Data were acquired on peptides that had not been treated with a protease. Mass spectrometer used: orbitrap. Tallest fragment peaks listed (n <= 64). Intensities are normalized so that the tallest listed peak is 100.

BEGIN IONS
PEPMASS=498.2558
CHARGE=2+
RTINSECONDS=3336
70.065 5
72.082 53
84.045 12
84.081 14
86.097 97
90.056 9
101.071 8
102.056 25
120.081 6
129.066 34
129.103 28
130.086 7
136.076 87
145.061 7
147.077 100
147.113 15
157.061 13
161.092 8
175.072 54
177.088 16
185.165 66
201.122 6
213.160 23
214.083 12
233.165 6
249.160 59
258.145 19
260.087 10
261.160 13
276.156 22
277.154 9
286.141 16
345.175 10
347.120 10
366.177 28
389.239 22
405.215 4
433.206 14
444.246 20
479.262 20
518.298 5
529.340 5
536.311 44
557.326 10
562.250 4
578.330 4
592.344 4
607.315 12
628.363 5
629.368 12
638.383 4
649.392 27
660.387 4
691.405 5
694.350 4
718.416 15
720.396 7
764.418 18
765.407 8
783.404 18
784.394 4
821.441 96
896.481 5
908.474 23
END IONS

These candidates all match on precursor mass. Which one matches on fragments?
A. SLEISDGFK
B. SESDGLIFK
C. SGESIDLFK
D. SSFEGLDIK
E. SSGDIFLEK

E fits best. Ion types: b and y; matched: 3 for A, 2 for B, 3 for C, 4 for D and 10 for E.

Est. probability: 0.99
Annotated peaks:
84.045: immonium E-H2O
84.081: immonium K-NH3
86.097: immonium L/I
102.056: immonium E
120.081: immonium F
129.103: y1-H2O
130.086: y1-NH3
145.061: internal SG
147.077: a2
147.113: y1
157.061: b2-H2O
175.072: b2
214.083: b3-H2O
233.165: internal IF-CO
258.145: y2-H2O
260.087: internal SGD
261.160: internal IF
276.156: y2
286.141: internal GDI
347.120: b4
389.239: y3
433.206: internal GDIF
518.298: y4-H2O
536.311: y4
649.392: y5
764.418: y6
821.441: y7
908.474: y8